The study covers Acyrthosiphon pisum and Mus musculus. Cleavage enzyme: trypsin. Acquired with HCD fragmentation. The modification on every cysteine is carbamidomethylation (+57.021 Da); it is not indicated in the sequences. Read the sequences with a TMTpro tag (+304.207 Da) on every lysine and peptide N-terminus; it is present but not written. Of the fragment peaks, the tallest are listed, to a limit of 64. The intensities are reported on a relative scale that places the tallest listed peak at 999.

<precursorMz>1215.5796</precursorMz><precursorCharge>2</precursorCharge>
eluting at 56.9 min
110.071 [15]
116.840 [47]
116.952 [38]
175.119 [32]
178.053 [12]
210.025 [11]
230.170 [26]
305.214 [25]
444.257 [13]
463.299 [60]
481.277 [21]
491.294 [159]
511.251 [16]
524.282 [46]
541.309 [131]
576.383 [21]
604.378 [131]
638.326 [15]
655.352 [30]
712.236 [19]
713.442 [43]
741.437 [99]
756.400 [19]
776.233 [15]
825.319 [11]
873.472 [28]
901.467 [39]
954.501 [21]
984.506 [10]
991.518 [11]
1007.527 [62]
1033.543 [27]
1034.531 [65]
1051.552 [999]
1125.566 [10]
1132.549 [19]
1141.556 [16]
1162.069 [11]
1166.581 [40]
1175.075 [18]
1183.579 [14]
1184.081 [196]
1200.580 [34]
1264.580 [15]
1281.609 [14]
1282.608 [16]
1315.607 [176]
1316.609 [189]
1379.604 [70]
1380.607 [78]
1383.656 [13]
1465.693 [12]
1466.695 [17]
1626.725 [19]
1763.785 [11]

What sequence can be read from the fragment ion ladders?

The precursor at m/z 1215.5796, charge 2+, has a neutral mass of 2429.145 Da.

y series (read from the C-terminus; start 19.018, water plus a proton):
y1 175.119: +156.101 = R
y? 444.257: +269.138 = an unassigned stretch
y? 541.309: +97.052 = P
y? 655.352: +114.043 = N
y? 756.400: +101.048 = T
y? 954.501: +198.101 = a gap that may be P + T (this step gives no order)
y? 1051.552: +97.051 = P
y? 1166.581: +115.029 = D
y? 1281.609: +115.028 = D
MH+ - last y ion: 1148.54 = an unassigned stretch

b ladder, starting at 1.007 for a proton, read from the N-terminus:
b1 491.294: +490.287 = W with the terminal +304.21
b2 604.378: +113.084 = L/I
b3 741.437: +137.059 = H
b4 901.467: +160.030 = C(+57.02)
b? 1264.580: +363.113 = an unassigned stretch
b? 1379.604: +115.024 = D

Between the cleavages of b 901.467 and y 1281.609, by the precursor mass: 248.08 = a gap that may be M(+15.99) + T (this step gives no order)

The steps fix WLHC[gap 248.08]DDP[gap 198.101]TNP[gap 269.138]R, where a mass stands for residues that they leave open. Read L as L or I.

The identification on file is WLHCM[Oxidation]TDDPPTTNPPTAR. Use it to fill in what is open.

248.08 Da is M[Oxidation]T, whose residues add up to 248.083.
198.101 Da is PT, whose residues add up to 198.100.
269.138 Da is PTA, whose residues add up to 269.138.
The peptide's calculated mass is 2429.143 Da.

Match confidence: 99%
Fragment annotation:
  1051.552 y10
  1316.609 b8-CH4SO isotope
  1315.607 b8-CH4SO
  491.294 b1
  541.309 y5
  604.378 b2
  741.437 b3
  1380.607 b8 isotope
  1379.604 b8
  1034.531 y10-NH3
  463.299 a1
  524.282 y5-NH3
  713.442 a3
  1166.581 y11
  901.467 b4
  1200.580 b7-CH4SO
  175.119 y1
  655.352 y6
  873.472 a4
  1033.543 y10-H2O
  305.214 cleaved tag
  576.383 a2
  954.501 y9
  756.400 y7
  1466.695 y14-CH4SO isotope
  511.251 int. PPTTN
  1282.608 y12 isotope
  638.326 y6-NH3
  110.071 imm H
  1264.580 b7
  1183.579 p-CH4SO^2+
  1281.609 y12
  444.257 y4
  1465.693 y14-CH4SO
  984.506 b5-CH4SO